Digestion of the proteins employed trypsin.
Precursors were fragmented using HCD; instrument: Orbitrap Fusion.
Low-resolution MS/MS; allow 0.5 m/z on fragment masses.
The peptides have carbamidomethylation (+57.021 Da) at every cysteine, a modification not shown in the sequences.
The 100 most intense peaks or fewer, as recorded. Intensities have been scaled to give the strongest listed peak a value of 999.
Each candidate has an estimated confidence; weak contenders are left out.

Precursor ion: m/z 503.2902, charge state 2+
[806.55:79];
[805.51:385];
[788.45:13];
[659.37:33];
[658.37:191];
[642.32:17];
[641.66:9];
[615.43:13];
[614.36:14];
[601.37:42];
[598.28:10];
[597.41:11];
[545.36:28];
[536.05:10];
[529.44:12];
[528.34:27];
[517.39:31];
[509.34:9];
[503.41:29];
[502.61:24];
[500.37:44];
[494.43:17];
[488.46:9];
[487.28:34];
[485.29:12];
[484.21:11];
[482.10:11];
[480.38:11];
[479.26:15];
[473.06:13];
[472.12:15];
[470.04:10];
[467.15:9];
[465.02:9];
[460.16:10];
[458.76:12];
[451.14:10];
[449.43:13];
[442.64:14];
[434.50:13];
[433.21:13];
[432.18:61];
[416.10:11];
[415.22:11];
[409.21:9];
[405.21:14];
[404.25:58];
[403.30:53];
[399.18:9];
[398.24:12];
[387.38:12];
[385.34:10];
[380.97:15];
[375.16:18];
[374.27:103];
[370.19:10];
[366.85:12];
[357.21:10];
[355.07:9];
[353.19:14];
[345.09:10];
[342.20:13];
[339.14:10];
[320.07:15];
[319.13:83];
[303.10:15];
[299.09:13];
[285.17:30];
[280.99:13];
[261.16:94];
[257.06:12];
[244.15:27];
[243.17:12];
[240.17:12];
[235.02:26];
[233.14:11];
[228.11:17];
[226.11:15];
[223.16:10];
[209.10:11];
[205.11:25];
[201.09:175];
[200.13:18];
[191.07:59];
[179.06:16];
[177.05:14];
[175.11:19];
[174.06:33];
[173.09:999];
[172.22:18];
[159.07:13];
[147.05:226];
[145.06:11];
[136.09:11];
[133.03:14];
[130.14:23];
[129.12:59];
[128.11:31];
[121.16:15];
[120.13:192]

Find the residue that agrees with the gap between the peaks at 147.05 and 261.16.
The residue mass of asparagine (N) is 114.04, which matches the gap of 114.11.

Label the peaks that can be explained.
147.05 y1 +K; 261.16 y2 +N; 374.27 y3 +L; 487.28 y4 +I; 601.37 y5 +N; 658.37 y6 +G; 805.51 y7 +F; 403.30 y7++; 201.09 b2 +SI; 129.12 y1-H2O; 173.09 a2; 120.13 F immonium; 375.16 y3 M+1; 488.46 y4 M+1; 659.37 y6 M+1; 806.55 y7 M+1

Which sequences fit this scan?
SIFGNILNK, probability 99%